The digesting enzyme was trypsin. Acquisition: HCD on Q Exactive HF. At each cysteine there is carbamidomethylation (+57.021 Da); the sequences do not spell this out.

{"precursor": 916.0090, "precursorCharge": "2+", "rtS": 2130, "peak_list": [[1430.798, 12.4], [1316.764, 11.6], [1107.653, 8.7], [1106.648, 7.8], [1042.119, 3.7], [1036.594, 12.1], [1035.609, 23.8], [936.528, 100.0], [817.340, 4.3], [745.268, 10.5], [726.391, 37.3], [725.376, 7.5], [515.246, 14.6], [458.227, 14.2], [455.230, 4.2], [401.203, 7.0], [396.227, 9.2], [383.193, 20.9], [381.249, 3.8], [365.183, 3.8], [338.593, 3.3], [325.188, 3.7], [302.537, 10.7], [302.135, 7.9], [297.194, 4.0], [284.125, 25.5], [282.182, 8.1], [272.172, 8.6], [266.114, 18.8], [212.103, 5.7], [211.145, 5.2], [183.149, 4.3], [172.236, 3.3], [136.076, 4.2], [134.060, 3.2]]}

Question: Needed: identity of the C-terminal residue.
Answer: R, that is, arginine.

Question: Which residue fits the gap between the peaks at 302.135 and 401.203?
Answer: With a residue mass of 99.068, valine (V) matches the gap of 99.068.

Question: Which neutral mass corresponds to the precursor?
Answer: It comes to 1830.003 Da, via (m/z − 1.00728) × 2.

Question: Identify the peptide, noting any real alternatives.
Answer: [+42.0106]-ATSVGGPLAVPIPGTAQPR - confident

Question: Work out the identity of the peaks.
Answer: int. PL-CO (183.149), int. PL (211.145), int. GGP (212.103), y2 (272.172), int. PLA (282.182), b3-H2O (284.125), b3 (302.135), int. GGPL (325.188), int. PLAV (381.249), b4-H2O (383.193), b4 (401.203), b5 (458.227), b6 (515.246), b8 (725.376), y7 (726.391), y9 (936.528), y10 (1035.609), y11 (1106.648), y11 iso1 (1107.653), y13 (1316.764), y15 (1430.798)

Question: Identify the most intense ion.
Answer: Ion: y9. m/z: 936.528. Corresponds to the last 9 residues (PIPGTAQPR), charge 1+.

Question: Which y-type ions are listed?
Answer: y2, y7, y9, y10, y11, y13 and y15.

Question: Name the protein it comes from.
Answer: Uncharacterized protein (BN1205_033810, A0A125YIU6), residues 2 to 20.

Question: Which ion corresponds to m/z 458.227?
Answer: The signal at m/z 458.227 corresponds to b5, namely the first 5 residues (ATSVG), charge 1+.